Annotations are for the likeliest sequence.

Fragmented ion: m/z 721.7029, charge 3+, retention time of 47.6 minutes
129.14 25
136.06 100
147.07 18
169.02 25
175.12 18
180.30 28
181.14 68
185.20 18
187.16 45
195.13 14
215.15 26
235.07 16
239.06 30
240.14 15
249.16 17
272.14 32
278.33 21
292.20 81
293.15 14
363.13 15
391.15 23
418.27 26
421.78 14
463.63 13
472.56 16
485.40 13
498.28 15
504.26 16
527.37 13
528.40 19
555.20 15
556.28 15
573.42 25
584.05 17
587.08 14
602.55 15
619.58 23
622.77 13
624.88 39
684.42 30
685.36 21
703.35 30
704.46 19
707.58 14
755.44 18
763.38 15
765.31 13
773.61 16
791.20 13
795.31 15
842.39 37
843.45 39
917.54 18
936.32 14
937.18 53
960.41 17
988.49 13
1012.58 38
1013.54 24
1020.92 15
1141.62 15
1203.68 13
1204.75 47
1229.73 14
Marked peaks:
imm. Y 136.06
b2 292.20
y3++ 181.14
y18+++ 624.88
y10 1012.58
y8 842.39
y6 684.42
y4 418.27
y10 isotope 1013.54
y5++ 278.33
y7 755.44
y1 175.12
y11 1141.62
y8++ 421.78
y15++ 791.20
Match: YQPGHVLNLEGISAEHGVSR
Estimated confidence: 99%
Modifications: none
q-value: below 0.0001
Protein's organism: Mycolicibacterium smegmatis
Neutral mass: 2162.087 Da
Order taken from the database: Y1-Q2, P3-H5, V6-L9, G11-I12, V18-S19

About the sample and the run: The sample comes from Mycolicibacterium smegmatis. The sample: material: whole cells; medium: Middlebrook 7H9; time: mid-exponential phase (OD600 0.8); genotype: nagA deletion mutant. The protein sample was treated with trypsin for digestion. The peptides were measured on Orbitrap Fusion. Fragment tolerance: 0.5 m/z.